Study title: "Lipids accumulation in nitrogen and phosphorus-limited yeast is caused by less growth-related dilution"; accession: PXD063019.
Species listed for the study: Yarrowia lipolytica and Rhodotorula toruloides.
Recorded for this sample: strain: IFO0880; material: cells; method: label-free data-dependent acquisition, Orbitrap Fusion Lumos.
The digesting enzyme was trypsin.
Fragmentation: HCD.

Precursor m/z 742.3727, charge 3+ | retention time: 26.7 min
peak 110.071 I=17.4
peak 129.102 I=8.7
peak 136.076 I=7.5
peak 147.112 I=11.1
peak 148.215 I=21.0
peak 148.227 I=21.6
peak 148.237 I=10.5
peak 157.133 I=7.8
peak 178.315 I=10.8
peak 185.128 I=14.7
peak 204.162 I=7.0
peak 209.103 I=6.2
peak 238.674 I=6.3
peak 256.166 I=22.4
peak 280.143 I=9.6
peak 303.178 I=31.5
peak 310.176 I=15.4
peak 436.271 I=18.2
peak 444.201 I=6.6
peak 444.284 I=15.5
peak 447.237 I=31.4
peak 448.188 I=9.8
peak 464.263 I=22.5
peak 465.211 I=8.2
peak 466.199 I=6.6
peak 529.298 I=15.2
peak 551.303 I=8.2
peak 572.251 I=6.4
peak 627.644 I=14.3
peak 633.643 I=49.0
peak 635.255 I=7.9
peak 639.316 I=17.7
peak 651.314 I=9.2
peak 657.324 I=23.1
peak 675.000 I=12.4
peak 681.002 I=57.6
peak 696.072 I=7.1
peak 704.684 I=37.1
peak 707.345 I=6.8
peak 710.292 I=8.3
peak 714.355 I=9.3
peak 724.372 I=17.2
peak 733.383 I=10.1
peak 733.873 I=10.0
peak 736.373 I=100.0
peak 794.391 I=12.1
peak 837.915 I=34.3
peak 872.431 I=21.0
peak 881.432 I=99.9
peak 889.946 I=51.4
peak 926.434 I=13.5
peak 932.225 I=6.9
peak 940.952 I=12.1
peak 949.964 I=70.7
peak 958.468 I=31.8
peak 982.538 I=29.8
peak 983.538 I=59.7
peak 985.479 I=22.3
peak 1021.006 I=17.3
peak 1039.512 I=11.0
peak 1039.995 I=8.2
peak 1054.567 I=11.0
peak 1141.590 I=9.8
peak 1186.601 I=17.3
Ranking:
1. LAAAHSSSSNISLNRPGDHYK - high, 99%
Mods: none
Chemical formula: C94H149N31O32
Explained intensity: 65%
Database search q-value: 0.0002
Order not shown by the fragments: S8-N10, S12-N14, R15-D18
Peaks accounted for:
736.37  precursor-H2O³⁺
881.43  y16²⁺
949.96  y17²⁺
681.00  y19³⁺
889.95  b18²⁺
704.68  y20³⁺
837.92  y15²⁺
958.47  b19²⁺
447.24  y3
657.32  y18³⁺
464.26  b5
256.17  b3
985.48  y18²⁺
872.43  y7
436.27  a5
110.07  imm H
1021.01  y19²⁺
1186.60  y10
310.18  y2
185.13  b2
926.43  b10
940.95  y17-H2O²⁺
794.39  y14²⁺
147.11  y1
1039.51  b11
280.14  int(AAH)
129.10  y1-H2O
551.30  b6
1040.00  b20²⁺
157.13  a2
136.08  imm Y
707.35  b8-H2O
209.10  int(AH)